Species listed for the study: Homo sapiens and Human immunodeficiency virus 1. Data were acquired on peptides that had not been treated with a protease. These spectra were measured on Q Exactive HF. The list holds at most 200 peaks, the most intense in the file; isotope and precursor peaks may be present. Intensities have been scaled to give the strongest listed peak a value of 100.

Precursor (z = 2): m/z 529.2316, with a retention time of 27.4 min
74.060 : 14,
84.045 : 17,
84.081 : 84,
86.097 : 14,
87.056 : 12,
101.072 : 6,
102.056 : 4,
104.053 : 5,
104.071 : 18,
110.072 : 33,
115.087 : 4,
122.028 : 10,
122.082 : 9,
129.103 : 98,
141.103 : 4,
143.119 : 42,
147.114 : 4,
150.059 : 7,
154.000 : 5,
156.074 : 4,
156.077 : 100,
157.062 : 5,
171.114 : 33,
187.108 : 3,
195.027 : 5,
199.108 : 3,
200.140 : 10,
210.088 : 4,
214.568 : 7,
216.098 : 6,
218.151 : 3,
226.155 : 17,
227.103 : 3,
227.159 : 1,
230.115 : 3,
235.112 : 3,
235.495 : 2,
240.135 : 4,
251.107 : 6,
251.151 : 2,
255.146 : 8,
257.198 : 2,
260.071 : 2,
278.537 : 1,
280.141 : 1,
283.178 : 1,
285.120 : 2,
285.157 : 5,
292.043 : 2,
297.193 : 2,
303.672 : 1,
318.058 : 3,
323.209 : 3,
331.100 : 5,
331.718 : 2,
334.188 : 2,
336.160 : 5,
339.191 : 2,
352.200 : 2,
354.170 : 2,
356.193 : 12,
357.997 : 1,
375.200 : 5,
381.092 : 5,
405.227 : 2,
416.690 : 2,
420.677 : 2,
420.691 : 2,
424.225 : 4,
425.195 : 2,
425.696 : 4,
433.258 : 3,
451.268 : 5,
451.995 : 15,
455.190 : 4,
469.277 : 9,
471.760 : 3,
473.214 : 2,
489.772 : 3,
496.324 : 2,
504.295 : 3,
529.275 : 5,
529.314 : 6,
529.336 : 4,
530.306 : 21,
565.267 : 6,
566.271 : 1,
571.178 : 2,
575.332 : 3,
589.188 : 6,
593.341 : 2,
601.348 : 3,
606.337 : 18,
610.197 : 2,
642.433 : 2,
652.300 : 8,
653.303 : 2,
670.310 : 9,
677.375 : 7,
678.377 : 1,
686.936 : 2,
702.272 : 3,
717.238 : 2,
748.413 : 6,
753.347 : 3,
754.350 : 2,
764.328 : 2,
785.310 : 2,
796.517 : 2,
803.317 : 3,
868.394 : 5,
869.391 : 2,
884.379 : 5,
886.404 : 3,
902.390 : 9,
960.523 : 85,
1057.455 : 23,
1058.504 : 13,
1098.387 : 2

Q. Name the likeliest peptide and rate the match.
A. CM(ox)NSHLTVH (0.99)

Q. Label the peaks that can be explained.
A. y1 = 156.077 | imm. H = 110.072 | precursor = 1057.455 | y5 = 606.337 | imm. L/I = 86.097 | imm. T = 74.060 | y3 = 356.193 | imm. N = 87.056 | b8 = 902.390 | y4 = 469.277 | y2 = 255.146 | b5 = 589.188 | y4-H2O = 451.268 | b8-H2O = 884.379 | imm. M = 104.053 | b6 = 702.272 | b7 = 803.317 | b5-H2O = 571.178 | b7-H2O = 785.310 | internal HLT = 352.200 | internal HLT-H2O = 334.188 | y5(2+) = 303.672

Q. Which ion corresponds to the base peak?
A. mz=156.077; ion=y1; description=the last residue (H), charge 1+